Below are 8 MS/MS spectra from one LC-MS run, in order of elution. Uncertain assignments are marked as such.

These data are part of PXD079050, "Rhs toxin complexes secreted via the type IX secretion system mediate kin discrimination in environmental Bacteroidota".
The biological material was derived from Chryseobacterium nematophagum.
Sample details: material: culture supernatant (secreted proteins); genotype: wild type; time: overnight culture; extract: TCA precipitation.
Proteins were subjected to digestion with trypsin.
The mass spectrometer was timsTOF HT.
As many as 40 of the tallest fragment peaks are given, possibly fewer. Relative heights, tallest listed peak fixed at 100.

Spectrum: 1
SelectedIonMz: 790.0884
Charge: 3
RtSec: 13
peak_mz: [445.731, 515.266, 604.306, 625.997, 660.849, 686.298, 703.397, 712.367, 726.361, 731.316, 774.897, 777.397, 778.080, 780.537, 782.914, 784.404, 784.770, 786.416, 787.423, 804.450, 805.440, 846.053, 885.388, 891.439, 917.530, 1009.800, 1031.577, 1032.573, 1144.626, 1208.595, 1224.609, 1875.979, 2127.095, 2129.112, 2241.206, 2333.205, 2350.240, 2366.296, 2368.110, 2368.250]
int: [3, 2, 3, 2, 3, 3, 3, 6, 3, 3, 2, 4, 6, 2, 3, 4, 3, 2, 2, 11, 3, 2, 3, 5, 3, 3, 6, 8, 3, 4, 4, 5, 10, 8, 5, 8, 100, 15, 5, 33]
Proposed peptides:
#1 QIGMEVHISTQINITNIETVK: very likely
Protein: U32 family peptidase (D1631_01570, A0A3M7TBB5)
Fragment matches: 445.731 = b8-H2O^2, 703.397 = y6, 726.361 = b13^2, 782.914 = b14^2, 784.404 = prec-NH3^3, 787.423 = y7-NH3, 804.450 = y7, 891.439 = b8-NH3, 917.530 = y8, 1031.577 = y9, 1032.573 = y9 M+1, 1224.609 = b11, 1875.979 = b17-NH3, 2127.095 = y19, 2368.250 = prec

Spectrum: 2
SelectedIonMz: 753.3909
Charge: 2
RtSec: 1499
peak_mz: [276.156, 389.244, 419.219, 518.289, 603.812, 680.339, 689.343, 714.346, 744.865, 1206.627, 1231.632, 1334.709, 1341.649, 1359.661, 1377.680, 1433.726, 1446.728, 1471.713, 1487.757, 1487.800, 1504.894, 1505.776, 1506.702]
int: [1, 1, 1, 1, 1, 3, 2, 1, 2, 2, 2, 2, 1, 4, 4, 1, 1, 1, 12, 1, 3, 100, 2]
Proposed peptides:
#1 NGKHEFKFEIEK: very likely
Protein: DUF177 domain-containing protein (D1631_17795, A0A3M7TKG2)
Fragment matches: 276.156 = y2, 389.244 = y3, 419.219 = b4-H2O, 518.289 = y4, 603.812 = y9^2, 680.339 = b11^2, 744.865 = prec-NH3^2, 1206.627 = y9, 1334.709 = y10, 1341.649 = b11-H2O, 1359.661 = b11, 1505.776 = prec

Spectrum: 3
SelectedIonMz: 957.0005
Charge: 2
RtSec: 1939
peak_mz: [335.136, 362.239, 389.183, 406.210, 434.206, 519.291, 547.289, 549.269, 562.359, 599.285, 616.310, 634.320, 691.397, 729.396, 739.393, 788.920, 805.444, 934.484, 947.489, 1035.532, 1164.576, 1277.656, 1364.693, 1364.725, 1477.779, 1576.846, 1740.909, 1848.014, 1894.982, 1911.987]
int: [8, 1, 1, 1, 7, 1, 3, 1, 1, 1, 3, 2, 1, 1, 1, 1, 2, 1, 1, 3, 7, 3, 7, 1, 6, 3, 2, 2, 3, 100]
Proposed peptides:
#1 TGNYIISIETEKQTTSK: toss-up
Fragment matches: 549.269 = b5, 739.393 = b13^2, 1364.725 = y12, 1477.779 = b13

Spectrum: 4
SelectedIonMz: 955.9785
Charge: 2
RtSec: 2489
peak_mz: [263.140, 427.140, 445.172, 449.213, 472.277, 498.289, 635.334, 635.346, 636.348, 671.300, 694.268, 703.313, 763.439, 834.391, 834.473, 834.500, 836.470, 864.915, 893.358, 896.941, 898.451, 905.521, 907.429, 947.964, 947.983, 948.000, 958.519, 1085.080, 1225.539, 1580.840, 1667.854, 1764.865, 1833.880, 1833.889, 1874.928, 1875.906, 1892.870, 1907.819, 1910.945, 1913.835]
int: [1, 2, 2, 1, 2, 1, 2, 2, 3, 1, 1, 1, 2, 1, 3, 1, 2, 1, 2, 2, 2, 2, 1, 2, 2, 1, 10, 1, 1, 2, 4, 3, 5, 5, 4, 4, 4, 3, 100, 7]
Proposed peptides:
#1 ENSNFTAELAAKYPDIK: very likely
Fragment matches: 445.172 = b4, 472.277 = y4, 635.346 = y5, 763.439 = y6, 834.473 = y7, 893.358 = b8, 905.521 = y8, 1580.840 = y14, 1667.854 = y15, 1764.865 = b16

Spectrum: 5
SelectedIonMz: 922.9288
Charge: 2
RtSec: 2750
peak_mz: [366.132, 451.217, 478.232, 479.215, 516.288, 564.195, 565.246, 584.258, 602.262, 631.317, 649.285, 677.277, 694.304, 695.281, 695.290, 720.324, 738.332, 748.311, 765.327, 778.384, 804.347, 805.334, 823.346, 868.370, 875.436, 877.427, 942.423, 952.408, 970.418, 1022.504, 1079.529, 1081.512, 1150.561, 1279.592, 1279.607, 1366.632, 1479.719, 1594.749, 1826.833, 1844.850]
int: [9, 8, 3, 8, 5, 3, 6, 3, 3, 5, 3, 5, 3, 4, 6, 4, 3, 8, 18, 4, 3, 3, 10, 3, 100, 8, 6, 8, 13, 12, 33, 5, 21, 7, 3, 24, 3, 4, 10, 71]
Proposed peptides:
#1 YSNISEAGFPFDNNIR as its M+1 isotope: very likely
Fragment matches: 478.232 = b4, 516.288 = y4, 631.317 = y5, 677.277 = b6-NH3, 694.304 = b6, 748.311 = b7-NH3, 778.384 = y6, 804.347 = b8-H2O, 805.334 = b8-NH3, 875.436 = y7, 952.408 = b9-NH3, 1022.504 = y8, 1079.529 = y9, 1150.561 = y10, 1279.607 = y11, 1366.632 = y12, 1479.719 = y13

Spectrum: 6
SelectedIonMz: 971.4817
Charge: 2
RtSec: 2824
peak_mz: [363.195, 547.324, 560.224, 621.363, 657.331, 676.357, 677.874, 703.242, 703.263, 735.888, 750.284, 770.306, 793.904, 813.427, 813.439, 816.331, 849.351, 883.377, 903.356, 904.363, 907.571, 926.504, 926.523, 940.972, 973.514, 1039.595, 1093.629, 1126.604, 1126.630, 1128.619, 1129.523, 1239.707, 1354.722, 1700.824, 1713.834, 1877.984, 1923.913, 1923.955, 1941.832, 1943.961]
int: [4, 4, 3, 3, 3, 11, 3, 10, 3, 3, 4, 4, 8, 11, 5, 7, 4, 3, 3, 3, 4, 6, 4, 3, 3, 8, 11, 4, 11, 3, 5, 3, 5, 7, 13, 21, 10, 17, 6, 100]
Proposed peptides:
#1 AGIDMDM(ox)VGEGFLTTLKK: toss-up
#2 AGIDM(ox)DMVGEGFLTTLKK: long shot
Fragment matches (first sequence): 547.324 = y10^2, 750.284 = b7, 849.351 = b8, 907.571 = y8, 1093.629 = y10, 1700.824 = y15

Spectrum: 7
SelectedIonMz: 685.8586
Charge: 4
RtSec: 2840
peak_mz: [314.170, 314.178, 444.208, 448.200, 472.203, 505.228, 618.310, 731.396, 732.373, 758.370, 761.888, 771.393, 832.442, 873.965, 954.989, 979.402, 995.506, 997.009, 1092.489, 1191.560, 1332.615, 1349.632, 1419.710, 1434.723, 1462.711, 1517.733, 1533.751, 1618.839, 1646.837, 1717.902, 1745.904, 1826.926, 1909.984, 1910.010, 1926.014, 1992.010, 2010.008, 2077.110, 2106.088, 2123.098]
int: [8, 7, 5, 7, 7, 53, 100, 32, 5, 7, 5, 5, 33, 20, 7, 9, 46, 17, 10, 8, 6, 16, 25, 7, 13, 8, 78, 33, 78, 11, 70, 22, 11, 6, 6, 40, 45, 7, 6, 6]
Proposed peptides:
#1 AIELKPDMANAHQNLVYTIIGDDAK: very likely
Fragment matches: 314.170 = b3, 448.200 = y4, 505.228 = y5, 618.310 = y6, 731.396 = y7, 758.370 = b14-H2O^2, 832.442 = y8, 954.989 = b17^2, 995.506 = y9, 1419.710 = b13, 1533.751 = b14, 1618.839 = a15, 1646.837 = b15, 1717.902 = a16, 1745.904 = b16, 1992.010 = b18-H2O, 2010.008 = b18, 2106.088 = b19-NH3, 2123.098 = b19

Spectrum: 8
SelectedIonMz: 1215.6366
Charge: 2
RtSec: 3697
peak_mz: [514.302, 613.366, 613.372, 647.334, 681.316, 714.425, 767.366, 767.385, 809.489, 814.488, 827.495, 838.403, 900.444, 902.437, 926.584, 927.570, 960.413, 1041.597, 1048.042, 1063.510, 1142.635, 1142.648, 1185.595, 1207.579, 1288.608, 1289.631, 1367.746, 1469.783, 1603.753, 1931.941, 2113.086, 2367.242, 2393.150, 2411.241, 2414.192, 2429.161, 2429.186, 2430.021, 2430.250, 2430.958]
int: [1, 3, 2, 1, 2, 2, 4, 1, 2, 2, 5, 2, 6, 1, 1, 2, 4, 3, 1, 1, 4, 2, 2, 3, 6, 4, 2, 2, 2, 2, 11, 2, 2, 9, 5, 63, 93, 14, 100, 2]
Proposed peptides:
#1 FGIPVVTLVDTPGAYPGLEAEER: very likely
Protein: Acetyl-coenzyme A carboxylase carboxyl transferase subunit alpha (accA, A0A3M7L618)
Fragment matches: 514.302 = b5, 613.372 = b6, 714.425 = b7, 809.489 = b8-H2O, 827.495 = b8, 900.444 = y8, 926.584 = b9, 1041.597 = b10, 1048.042 = y20-H2O^2, 1063.510 = y9, 1142.648 = b11, 1288.608 = y12, 1367.746 = b14, 1603.753 = y15, 2113.086 = y20, 2430.250 = prec